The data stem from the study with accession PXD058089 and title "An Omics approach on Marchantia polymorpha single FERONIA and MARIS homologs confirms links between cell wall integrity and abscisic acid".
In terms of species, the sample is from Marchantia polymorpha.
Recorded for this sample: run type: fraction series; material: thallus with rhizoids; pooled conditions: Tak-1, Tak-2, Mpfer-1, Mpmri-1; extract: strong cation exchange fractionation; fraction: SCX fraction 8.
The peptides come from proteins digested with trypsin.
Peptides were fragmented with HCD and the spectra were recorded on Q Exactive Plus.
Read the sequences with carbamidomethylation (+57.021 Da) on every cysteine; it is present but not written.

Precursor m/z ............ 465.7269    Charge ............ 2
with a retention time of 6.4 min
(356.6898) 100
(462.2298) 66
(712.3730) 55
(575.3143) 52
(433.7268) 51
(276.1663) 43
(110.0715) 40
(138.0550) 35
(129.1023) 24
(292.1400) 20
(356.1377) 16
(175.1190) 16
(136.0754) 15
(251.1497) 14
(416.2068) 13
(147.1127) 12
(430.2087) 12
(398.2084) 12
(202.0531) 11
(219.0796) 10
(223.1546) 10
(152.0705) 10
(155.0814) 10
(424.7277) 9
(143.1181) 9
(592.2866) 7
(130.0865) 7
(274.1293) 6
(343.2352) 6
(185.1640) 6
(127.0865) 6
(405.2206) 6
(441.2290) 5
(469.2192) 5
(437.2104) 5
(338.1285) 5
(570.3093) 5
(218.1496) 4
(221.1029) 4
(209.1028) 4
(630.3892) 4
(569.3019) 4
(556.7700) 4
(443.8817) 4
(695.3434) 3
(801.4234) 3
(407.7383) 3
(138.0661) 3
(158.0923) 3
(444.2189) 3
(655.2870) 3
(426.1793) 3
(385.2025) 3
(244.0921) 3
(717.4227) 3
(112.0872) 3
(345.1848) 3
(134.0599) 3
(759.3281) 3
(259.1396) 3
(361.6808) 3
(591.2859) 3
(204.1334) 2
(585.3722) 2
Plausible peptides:
  AM(+15.99)HLGETR, almost certain, 99%
Modified residues: oxidation on M2 | Chemical formula: C37H63N13O13S | Precursor mass error: +0.4 ppm | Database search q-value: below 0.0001
What each peak is:
175.1190: y1
276.1663: y2
462.2298: y4
575.3143: y5
712.3730: y6
356.6898: y6(2+)
430.2087: y7(2+)
219.0796: b2
356.1377: b3
469.2192: b4
655.2870: b6
158.0923: y1-17
259.1396: y2-17
444.2189: y4-18
695.3434: y6-17
398.2084: y7-64(2+)
155.0814: b2-64
292.1400: b3-64
338.1285: b3-18
591.2859: b6-64
441.2290: a4
433.7268: precursor-64(2+)
223.1546: internal-HL-28
251.1497: internal-HL
437.2104: internal-HLGE
110.0715: immonium H
112.0872: immonium R-17